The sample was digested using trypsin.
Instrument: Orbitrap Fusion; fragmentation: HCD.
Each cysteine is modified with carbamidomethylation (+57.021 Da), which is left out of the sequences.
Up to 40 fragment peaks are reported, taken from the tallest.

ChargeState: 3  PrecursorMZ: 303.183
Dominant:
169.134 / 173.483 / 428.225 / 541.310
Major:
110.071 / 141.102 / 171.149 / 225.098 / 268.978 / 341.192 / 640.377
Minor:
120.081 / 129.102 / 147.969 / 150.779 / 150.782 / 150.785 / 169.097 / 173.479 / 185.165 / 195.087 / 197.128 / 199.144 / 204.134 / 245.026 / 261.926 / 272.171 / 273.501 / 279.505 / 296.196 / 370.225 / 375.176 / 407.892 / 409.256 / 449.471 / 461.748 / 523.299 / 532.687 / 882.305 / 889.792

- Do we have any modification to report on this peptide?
  No, none to report.

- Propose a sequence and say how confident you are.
    APVVISHGK: near certain, 99%

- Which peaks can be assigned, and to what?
  110.07 (immonium H), 129.10 (y1-H2O), 141.10 (a2), 169.10 (b2), 204.13 (y2), 279.51 (y8 3+), 296.20 (internal-PVV), 341.19 (y3), 370.23 (y7 2+), 428.23 (y4), 523.30 (y5-H2O), 541.31 (y5), 640.38 (y6)